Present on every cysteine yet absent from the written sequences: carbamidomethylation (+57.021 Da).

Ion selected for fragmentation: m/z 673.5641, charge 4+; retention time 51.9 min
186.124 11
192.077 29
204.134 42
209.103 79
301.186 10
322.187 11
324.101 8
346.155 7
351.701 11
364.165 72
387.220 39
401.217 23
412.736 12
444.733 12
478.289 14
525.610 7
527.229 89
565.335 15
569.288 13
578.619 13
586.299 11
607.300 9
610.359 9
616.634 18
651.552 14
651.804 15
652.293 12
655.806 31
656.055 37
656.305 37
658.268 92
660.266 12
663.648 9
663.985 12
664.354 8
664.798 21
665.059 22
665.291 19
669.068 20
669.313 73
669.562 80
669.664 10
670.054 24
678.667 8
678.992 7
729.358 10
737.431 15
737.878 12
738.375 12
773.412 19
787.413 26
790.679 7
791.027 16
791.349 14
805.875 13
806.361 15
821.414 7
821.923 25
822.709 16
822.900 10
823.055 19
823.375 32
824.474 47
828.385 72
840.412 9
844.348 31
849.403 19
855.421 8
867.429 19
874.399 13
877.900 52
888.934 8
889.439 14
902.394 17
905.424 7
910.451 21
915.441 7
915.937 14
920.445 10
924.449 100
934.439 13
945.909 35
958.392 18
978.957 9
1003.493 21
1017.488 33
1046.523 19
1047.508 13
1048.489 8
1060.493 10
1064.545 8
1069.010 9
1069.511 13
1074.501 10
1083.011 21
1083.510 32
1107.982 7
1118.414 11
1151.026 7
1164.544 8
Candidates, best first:
1) AHLRWHSGERPFVCNWMYCGK (confidence 99%)
Elemental formula: C120H171N37O29S3
Taxon: Homo sapiens
Measured neutral mass: 2690.227 Da
Order not fixed by the main ion series: W5-H6, G8-F12, G20-K21
Interpreted peaks: {"y2-H2O": 186.124, "y2": 204.134, "b2": 209.103, "b3": 322.187, "int. YC": 324.101, "y3-H2O": 346.155, "y3": 364.165, "b6²⁺": 401.217, "b7²⁺": 444.733, "b4": 478.289, "y4": 527.229, "b14³⁺": 578.619, "b10-NH3²⁺": 607.300, "b15³⁺": 616.634, "y20⁴⁺": 655.806, "y20⁴⁺ M+1": 656.055, "y20⁴⁺ M+2": 656.305, "y5": 658.268, "precursor-H2O⁴⁺": 669.068, "precursor-NH3⁴⁺": 669.313, "precursor-NH3⁴⁺ M+1": 669.562, "b16³⁺": 678.667, "b12-NH3²⁺": 729.358, "b12²⁺": 737.878, "b12²⁺ M+1": 738.375, "b13²⁺": 787.413, "y18³⁺": 790.679, "y19³⁺": 828.385, "y6": 844.348, "b14²⁺": 867.429, "y14²⁺": 902.394, "b15-H2O²⁺": 915.441, "b15-NH3²⁺": 915.937, "b15²⁺": 924.449, "y15²⁺": 945.909, "y7": 958.392, "b16²⁺": 1017.488, "b17-NH3²⁺": 1074.501, "b17²⁺": 1083.011, "b17²⁺ M+1": 1083.510, "y8": 1118.414, "b18²⁺": 1164.544}

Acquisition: The sample under study is from Homo sapiens. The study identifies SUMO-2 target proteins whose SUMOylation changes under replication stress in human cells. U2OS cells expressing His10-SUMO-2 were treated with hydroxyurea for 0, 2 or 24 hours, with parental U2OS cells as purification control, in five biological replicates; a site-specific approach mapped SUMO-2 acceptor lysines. Experimental condition: strain: U2OS; treatment: hydroxyurea; time: 24 h; extract: His10-SUMO-2 conjugate purification (denaturing). Enzyme: trypsin. Precursors were fragmented using HCD.